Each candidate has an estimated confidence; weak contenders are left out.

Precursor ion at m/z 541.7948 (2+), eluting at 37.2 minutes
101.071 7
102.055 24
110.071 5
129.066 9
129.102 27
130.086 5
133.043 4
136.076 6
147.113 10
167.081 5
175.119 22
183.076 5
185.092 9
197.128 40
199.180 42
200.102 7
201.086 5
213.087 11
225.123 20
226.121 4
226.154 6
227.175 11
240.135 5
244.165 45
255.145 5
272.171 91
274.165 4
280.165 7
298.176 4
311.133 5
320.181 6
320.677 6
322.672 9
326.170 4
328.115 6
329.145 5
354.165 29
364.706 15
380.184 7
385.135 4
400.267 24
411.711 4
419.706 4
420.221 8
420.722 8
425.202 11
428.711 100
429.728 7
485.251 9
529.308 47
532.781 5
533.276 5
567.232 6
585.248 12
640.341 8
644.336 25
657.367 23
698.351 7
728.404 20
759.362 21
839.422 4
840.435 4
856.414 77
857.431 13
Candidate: LLPDDKEPR
Assignment confidence: toss-up, 50%
Could also be: ILPDDKEPR - toss-up, 50%
I/L variants: identical fragment masses.
Ions assigned (top candidate): immonium E (102.06), y1 (175.12), int PD-CO (185.09), a2 (199.18), int PD (213.09), b2 (227.18), y2-NH3 (255.15), y2 (272.17), y5(2+) (322.67), int LPD (326.17), int PDD (328.12), y6(2+) (380.18), y7-H2O(2+) (419.71), y7(2+) (428.71), y8(2+) (485.25), y4 (529.31), parent-NH3(2+) (533.28), int PDDKE (585.25), y5 (644.34), y6 (759.36), y7 (856.41)

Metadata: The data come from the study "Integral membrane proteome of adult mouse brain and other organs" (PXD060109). The biological material was derived from Mus musculus. Sample details: genotype: wild type; material: intestine; extract: integral membrane fraction (carbonate-extracted); time: adult. Protease: trypsin.